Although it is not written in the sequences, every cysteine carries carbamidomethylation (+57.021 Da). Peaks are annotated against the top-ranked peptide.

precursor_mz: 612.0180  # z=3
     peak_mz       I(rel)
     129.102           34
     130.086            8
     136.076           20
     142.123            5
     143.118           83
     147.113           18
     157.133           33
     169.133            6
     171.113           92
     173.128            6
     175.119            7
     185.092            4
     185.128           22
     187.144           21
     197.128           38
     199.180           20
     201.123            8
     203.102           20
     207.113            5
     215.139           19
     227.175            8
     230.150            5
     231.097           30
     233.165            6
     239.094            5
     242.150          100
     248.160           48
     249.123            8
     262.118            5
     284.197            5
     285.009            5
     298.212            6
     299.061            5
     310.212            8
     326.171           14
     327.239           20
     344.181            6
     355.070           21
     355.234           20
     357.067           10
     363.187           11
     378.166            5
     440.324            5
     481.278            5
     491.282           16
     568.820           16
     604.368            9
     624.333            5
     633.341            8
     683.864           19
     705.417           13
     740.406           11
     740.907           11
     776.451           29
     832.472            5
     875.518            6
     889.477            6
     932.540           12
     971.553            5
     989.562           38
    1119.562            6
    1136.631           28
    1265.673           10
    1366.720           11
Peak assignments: 147.113: y1 +K; 248.160: y2 +T; 363.187: y3 +D; 491.282: y4 +K; 604.368: y5 +I; 705.417: y6 +T; 776.451: y7 +A; 875.518: y8 +V; 932.540: y9 +G; 989.562: y10 +G; 1136.631: y11 +F; 568.820: y11^2; 1265.673: y12 +E; 633.341: y12^2; 1366.720: y13 +T; 683.864: y13^2; 740.406: y14^2 +I; 832.472: y16^2 +AI; 171.113: b2 +GL; 242.150: b3 +A; 355.234: b4 +I; 129.102: y1-18; 130.086: y1-17; 230.150: y2-18; 971.553: y10-18; 624.333: y12-18^2; 143.118: a2; 327.239: a4; 157.133: int(LA-28); 185.128: int(LA); 187.144: int(IT-28); 197.128: int(IT-18); 199.180: int(II-28); 203.102: int(TE-28); 215.139: int(IT); 227.175: int(II); 231.097: int(TE); 262.118: int(FGG); 298.212: int(LAI); 326.171: int(ITE-18); 344.181: int(ITE); 378.166: int(TEF); 740.907: y14^2 iso1
Ranked matches:
  GLAIITEFGGVATIKDTK [99%]
Calculated mass: 1833.0248 Da | Error: +4.0 ppm | Matched intensity: 86% | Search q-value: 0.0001 | Source protein: DNA-directed RNA polymerase subunit beta' (rpoC, C7GG92) | Organism: Roseburia intestinalis | Precursor neutral mass: 1833.032 Da | Order not fixed by the main ion series: G1-L2

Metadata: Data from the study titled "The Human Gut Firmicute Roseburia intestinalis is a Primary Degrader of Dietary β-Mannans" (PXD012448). Sample: Roseburia intestinalis L1-82. Conditions of this sample: strain: L1-82; genome: PRJNA30005; medium: YCFA with 0.5% glucose; time: mid-exponential phase. Proteolysis was carried out with trypsin. Spectra were acquired by HCD fragmentation; the instrument was Q Exactive.